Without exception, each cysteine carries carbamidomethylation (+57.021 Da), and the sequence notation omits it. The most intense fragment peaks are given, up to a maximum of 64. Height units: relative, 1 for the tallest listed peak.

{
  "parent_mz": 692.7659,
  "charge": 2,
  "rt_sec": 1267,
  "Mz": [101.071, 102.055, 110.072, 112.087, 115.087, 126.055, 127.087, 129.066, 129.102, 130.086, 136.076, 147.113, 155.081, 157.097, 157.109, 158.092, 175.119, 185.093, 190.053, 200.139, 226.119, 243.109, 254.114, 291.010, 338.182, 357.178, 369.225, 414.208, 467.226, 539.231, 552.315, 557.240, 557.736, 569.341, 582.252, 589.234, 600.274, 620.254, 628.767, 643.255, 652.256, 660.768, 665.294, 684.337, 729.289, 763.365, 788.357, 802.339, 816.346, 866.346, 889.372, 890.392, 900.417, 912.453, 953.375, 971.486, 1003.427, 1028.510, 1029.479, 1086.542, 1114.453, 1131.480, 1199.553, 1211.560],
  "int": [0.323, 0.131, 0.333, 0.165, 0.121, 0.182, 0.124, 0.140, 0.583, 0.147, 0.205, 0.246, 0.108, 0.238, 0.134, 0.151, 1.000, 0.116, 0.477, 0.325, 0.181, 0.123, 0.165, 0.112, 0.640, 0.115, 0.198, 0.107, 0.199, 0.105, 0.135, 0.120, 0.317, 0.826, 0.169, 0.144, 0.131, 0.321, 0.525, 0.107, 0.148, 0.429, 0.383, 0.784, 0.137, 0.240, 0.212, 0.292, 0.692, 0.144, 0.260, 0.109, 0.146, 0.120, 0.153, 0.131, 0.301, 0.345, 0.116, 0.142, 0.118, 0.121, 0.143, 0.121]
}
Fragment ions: 101.071 immonium Q | 102.055 immonium E | 110.072 immonium H | 112.087 immonium R-NH3 | 136.076 immonium Y | 157.109 y1-H2O | 158.092 y1-NH3 | 175.119 y1 | 190.053 b1 | 254.114 b2-CH4SO | 338.182 y2 | 467.226 y3 | 582.252 y4 | 589.234 y9-H2O++ | 660.768 precursor-CH4SO++ | 665.294 y5-CH4SO | 729.289 y5 | 866.346 y6 | 953.375 y7 | 1003.427 y8-CH4SO | 1131.480 y9-CH4SO
Call: (+42.01)-M(+15.99)QNSHM(+15.99)DEYR
P(correct): 99%
Molecular formula: C54H81N17O22S2 | Explained intensity: 37% | Bonds covered: 8 of 9 | Measured neutral mass: 1383.517 Da | Stretches of unproven order: Q2-N3
Apparently also in the isolation window: RQEGESEPPVTR, 2+, precursor 692.84. Ions: 414.208 b3 | 569.341 y5 | 600.274 b5 | 816.346 b7

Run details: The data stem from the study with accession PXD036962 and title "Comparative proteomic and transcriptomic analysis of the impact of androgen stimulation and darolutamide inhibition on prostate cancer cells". The sample comes from Homo sapiens. Experimental condition: strain: VCaP; material: prostate cancer cell line. The peptides result from digestion with trypsin. Note that the data were acquired on Q Exactive Plus with HCD fragmentation.